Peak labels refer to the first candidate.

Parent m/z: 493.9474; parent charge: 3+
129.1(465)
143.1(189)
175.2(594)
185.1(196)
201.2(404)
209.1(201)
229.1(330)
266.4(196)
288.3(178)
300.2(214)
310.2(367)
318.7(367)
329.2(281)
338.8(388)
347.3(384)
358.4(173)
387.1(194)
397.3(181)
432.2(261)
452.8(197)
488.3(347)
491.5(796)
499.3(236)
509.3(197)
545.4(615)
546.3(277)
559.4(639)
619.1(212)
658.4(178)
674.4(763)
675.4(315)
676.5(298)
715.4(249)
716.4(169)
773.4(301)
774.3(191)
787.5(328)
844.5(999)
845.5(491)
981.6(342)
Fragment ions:
- y1, 175.2
- y2, 288.3
- b6^2, 318.7
- a3, 329.2
- b7^2, 347.3
- y4, 488.3
- y9^2, 491.5
- b5, 499.3
- y5, 559.4
- y12^2, 619.1
- y6, 674.4
- y6 M+1, 675.4
- y7, 787.5
- y8, 844.5
- y8 M+1, 845.5
- y9, 981.6
Possible identities:
- KDLAAHGIDATVIR (99%)
Chemical formula: C64H110N20O20
Monoisotopic mass: 1478.8205 Da
Error: -0.1 ppm
Matched intensity: 53%
Species: Mycolicibacterium smegmatis
Measured neutral mass: 1478.820 Da
Residues the ladder does not order: K1-D2, L3-A5, T11-V12

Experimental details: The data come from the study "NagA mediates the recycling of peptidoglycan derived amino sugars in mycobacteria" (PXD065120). The analysed material came from Mycolicibacterium smegmatis. Digested with trypsin. Source instrument: Orbitrap Fusion. Fragment m/z values are accurate only to about 0.5.